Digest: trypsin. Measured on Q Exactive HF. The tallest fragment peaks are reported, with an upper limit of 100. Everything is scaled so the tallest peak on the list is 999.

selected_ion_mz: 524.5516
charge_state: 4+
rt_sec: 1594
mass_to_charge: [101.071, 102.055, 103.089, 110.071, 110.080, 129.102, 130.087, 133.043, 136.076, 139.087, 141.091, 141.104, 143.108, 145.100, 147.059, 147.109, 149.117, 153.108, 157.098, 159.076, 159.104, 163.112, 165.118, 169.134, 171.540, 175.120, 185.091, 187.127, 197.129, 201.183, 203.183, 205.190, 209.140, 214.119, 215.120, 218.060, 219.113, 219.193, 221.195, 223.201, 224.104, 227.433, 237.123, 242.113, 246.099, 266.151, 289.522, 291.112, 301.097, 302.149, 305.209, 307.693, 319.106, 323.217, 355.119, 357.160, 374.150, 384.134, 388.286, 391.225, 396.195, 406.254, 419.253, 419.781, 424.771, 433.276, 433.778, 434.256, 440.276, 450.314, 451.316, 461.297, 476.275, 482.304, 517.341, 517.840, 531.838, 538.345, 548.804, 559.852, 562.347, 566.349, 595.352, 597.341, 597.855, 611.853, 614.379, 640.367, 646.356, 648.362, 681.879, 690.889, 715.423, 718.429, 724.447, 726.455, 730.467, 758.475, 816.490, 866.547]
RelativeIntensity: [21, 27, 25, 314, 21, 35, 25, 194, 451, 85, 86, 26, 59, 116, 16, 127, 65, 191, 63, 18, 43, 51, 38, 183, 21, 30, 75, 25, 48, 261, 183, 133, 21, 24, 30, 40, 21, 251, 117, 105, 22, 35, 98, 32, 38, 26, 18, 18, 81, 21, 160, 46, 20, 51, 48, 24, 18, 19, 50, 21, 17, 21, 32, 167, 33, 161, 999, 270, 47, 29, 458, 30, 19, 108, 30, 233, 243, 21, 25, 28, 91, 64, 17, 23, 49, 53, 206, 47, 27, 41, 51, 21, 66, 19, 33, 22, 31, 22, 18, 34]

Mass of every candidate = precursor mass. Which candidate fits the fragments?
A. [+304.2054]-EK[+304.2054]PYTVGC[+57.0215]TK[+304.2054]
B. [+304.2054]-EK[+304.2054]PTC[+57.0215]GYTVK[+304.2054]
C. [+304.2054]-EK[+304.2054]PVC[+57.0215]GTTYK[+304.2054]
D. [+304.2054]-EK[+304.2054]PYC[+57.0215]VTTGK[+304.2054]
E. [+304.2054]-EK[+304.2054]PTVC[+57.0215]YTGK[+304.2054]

Answer: C
How many b and y ions does each candidate match? 5 for A, 5 for B, 12 for C, 5 for D and 5 for E.

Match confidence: 99%
Marked peaks: 433.778 (b2++), 451.316 (y1), 136.076 (immonium Y), 434.256 (b1), 531.838 (b4++), 614.379 (y2), 133.043 (immonium C(cam)), 305.209 (tag ion), 482.304 (b3++), 301.097 (int C[+57.0215]GT-H2O), 715.423 (y3), 611.853 (b5++), 681.879 (b7-H2O++), 640.367 (b6++), 307.693 (y2++), 866.547 (b2), 424.771 (b2-H2O++), 102.055 (immonium E), 357.160 (int PVC[+57.0215]), 406.254 (a1), 690.889 (b7++), 319.106 (int C[+57.0215]GT)